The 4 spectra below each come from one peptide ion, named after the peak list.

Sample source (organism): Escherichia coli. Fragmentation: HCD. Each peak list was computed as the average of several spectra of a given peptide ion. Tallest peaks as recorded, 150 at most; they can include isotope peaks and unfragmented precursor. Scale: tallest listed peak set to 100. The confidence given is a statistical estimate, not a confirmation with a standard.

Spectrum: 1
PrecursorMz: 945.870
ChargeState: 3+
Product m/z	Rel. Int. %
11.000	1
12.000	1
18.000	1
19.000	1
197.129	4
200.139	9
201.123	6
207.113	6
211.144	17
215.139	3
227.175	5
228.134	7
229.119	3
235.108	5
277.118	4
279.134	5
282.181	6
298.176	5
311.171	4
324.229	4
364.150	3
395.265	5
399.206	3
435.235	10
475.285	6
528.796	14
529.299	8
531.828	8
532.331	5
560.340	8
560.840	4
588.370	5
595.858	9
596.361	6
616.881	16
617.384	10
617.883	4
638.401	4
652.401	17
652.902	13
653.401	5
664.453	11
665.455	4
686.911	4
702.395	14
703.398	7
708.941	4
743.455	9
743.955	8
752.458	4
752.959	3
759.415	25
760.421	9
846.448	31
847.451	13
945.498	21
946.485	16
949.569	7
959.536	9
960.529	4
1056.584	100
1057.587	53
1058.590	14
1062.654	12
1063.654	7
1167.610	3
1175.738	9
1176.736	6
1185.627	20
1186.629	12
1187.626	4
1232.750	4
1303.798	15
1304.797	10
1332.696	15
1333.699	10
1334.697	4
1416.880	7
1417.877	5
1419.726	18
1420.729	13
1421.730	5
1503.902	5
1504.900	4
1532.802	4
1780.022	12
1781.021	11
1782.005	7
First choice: LPLALRPGMLIGALSFEPLSGPAVRPY (confident, 99%)
Modified residues: none; Share of listed intensity explained: 88%; Cleavages seen: 19 of 26; Protein: dCTP deaminase (dcd, P28248)
Fragment matches: y_2 at 279.134, y_3 at 435.235, y_6 at 702.395, y_7 at 759.415, y_8 at 846.448, y_9 at 959.536, y_10 at 1056.584, y_10²⁺ at 528.796, y_11 at 1185.627, y_12 at 1332.696, y_13 at 1419.726, y_14 at 1532.802, b_2 at 211.144, b_3 at 324.229, b_4 at 395.265, b_6 at 664.453, b_9 at 949.569, b_9²⁺ at 475.285, b_10 at 1062.654, b_10²⁺ at 531.828, b_11 at 1175.738, b_11²⁺ at 588.370, b_12 at 1232.750, b_12²⁺ at 616.881, b_13 at 1303.798, b_13²⁺ at 652.401, b_14 at 1416.880, b_14²⁺ at 708.941, b_15 at 1503.902, b_15²⁺ at 752.458, b_17 at 1780.022, y_11-H2O at 1167.610, b_15-H2O²⁺ at 743.455, int(LS) at 201.123, int(SF-CO) at 207.113, int(LI) at 227.175, int(SF) at 235.108, int(FE) at 277.118, int(PLA) at 282.181, int(PLS) at 298.176, int(SFE) at 364.150, int(PGML) at 399.206, y_10²⁺ 13C at 529.299, b_10²⁺ 13C at 532.331, b_12²⁺ 13C at 617.384, b_12²⁺ 13C2 at 617.883, b_13²⁺ 13C at 652.902, b_13²⁺ 13C2 at 653.401, b_6 13C at 665.455, y_6 13C at 703.398, b_15-H2O²⁺ 13C at 743.955, b_15²⁺ 13C at 752.959, y_7 13C at 760.421, y_8 13C at 847.451, y_9 13C at 960.529, y_10 13C at 1057.587, y_10 13C2 at 1058.590, b_10 13C at 1063.654, b_11 13C at 1176.736, y_11 13C at 1186.629, y_11 13C2 at 1187.626, b_13 13C at 1304.797, y_12 13C at 1333.699, y_12 13C2 at 1334.697, b_14 13C at 1417.877, y_13 13C at 1420.729, y_13 13C2 at 1421.730, b_15 13C at 1504.900, b_17 13C at 1781.021, b_17 13C2 at 1782.005

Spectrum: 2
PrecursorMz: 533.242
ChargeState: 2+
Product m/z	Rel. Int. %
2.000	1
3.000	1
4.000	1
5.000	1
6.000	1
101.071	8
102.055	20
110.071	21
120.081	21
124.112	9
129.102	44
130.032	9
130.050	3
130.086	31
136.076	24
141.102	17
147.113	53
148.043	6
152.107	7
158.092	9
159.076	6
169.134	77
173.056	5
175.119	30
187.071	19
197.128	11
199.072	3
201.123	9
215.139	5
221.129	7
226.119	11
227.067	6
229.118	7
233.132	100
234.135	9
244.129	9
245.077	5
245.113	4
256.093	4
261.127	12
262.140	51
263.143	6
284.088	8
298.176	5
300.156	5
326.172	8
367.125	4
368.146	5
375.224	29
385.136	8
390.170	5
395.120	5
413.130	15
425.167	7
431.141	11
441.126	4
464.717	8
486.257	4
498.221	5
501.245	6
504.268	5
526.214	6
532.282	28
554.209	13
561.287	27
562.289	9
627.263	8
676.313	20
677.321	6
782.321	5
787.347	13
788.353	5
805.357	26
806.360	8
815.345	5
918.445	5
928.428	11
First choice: M[Oxidation]IEDGELDK (confident, 99%)
Modified residues: oxidation on M1; Share of listed intensity explained: 60%; Cleavages seen: 8 of 8; Protein: Xylose isomerase (xylA, P00944)
Fragment matches: y_1 at 147.113, y_2 at 262.140, y_3 at 375.224, y_4 at 504.268, y_5 at 561.287, y_6 at 676.313, y_7 at 805.357, y_8 at 918.445, b_2 at 261.127, b_3 at 390.170, y_1-H2O at 129.102, y_1-NH3 at 130.086, y_2-H2O at 244.129, y_2-NH3 at 245.113, y_4-H2O at 486.257, y_7-H2O at 787.347, b_2-CH4SO at 197.128, b_3-CH4SO at 326.172, b_5-CH4SO at 498.221, b_6-CH4SO at 627.263, a_2 at 233.132, p-CH4SO²⁺ at 501.245, int(GE-CO) at 159.076, int(DG) at 173.056, int(GE) at 187.071, int(LD-CO) at 201.123, int(ED-H2O) at 227.067, int(LD) at 229.118, int(ED) at 245.077, int(GEL) at 300.156, int(EDGE) at 431.141, imm E at 102.055, a_2 13C at 234.135, y_2 13C at 263.143, y_5 13C at 562.289, y_6 13C at 677.321, y_7-H2O 13C at 788.353, y_7 13C at 806.360

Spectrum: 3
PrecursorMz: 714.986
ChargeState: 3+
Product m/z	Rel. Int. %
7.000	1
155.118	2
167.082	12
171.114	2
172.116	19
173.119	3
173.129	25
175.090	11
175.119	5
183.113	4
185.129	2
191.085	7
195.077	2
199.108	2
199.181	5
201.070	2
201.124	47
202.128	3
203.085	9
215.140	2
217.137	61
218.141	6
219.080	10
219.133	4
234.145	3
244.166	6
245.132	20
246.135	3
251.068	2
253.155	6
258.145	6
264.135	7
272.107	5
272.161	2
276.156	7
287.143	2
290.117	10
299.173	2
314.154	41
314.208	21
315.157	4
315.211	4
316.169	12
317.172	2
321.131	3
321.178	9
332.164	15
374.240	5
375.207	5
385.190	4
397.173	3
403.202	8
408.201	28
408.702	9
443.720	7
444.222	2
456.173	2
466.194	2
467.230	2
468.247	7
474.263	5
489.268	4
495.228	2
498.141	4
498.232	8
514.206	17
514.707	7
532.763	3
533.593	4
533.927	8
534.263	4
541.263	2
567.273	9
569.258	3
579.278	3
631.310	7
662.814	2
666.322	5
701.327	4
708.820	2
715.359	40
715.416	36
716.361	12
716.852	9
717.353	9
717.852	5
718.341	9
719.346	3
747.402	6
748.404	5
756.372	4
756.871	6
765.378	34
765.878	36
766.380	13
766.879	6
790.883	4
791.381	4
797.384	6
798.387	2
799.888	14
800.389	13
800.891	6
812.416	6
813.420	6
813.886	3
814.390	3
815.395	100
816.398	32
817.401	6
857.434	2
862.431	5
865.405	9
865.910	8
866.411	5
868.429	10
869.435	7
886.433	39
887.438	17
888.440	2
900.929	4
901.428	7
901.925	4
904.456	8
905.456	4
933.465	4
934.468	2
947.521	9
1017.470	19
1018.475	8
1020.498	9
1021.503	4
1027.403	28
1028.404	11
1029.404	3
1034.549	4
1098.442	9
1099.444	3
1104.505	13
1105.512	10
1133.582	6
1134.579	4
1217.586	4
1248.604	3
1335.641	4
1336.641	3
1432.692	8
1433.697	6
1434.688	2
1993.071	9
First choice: MIAMS[Phospho]PPSDLSADSIRDEK (confident, 99%)
Modified residues: phosphorylation on S5; Share of listed intensity explained: 28%; Cleavages seen: 12 of 18; Protein: Glucose-6-phosphate 1-dehydrogenase (zwf, P0AC53)
Fragment matches: y_2 at 276.156, y_6 at 747.402, y_7 at 862.431, y_8 at 933.465, y_9 at 1020.498, y_10 at 1133.582, y_11 at 1248.604, y_12 at 1335.641, y_13 at 1432.692, y_13²⁺ at 716.852, y_14²⁺ at 765.378, b_2 at 245.132, b_3 at 316.169, y_2-H2O at 258.145, y_14-H2O²⁺ at 756.372, y_14-NH3²⁺ at 756.871, y_15-H3PO4²⁺ at 799.888, y_16-H3PO4²⁺ at 865.405, y_17-H3PO4²⁺ at 900.929, a_2 at 217.137, int(LSA) at 272.161, int(PPSD) at 397.173, a_2 13C at 218.141, b_2 13C at 246.135, b_3 13C at 317.172, y_13²⁺ 13C at 717.353, y_13²⁺ 13C2 at 717.852, y_6 13C at 748.404, y_14²⁺ 13C at 765.878, y_14²⁺ 13C2 at 766.380, y_14²⁺ 13C3 at 766.879, y_15-H3PO4²⁺ 13C at 800.389, y_15-H3PO4²⁺ 13C2 at 800.891, y_16-H3PO4²⁺ 13C at 865.910, y_16-H3PO4²⁺ 13C2 at 866.411, y_17-H3PO4²⁺ 13C at 901.428, y_17-H3PO4²⁺ 13C2 at 901.925, y_8 13C at 934.468, y_9 13C at 1021.503, y_10 13C at 1134.579, y_12 13C at 1336.641, y_13 13C at 1433.697, y_13 13C2 at 1434.688

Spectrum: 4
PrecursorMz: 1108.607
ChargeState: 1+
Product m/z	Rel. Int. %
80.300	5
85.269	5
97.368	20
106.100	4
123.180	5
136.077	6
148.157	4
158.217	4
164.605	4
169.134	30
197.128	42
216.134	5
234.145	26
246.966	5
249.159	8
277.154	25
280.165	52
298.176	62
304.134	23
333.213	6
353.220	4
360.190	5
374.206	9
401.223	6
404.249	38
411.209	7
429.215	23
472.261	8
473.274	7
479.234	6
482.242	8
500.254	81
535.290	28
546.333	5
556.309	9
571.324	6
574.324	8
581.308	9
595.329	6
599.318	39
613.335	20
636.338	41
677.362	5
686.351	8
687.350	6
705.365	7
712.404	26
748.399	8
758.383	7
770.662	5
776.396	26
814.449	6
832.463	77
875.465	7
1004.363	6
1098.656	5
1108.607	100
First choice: LYPVTMAVSK (confident, 99%)
Modified residues: none; Share of listed intensity explained: 74%; Cleavages seen: 7 of 9; Protein: Glucose-1-phosphate thymidylyltransferase 1 (rfbA, P37744)
Fragment matches: y_2 at 234.145, y_3 at 333.213, y_4 at 404.249, y_5 at 535.290, y_6 at 636.338, y_8 at 832.463, b_2 at 277.154, b_3 at 374.206, b_4 at 473.274, b_5 at 574.324, b_6 at 705.365, b_7 at 776.396, b_8 at 875.465, y_2-H2O at 216.134, y_8-H2O at 814.449, b_5-H2O at 556.309, b_7-H2O at 758.383, a_2 at 249.159, a_5 at 546.333, a_6 at 677.362, a_7 at 748.399, p at 1108.607, int(PVT-H2O) at 280.165, int(PVT) at 298.176, int(TMA) at 304.134, int(YPV) at 360.190, int(PVTM) at 429.215, int(PVTMA) at 500.254, int(PVTMAV) at 599.318, imm Y at 136.077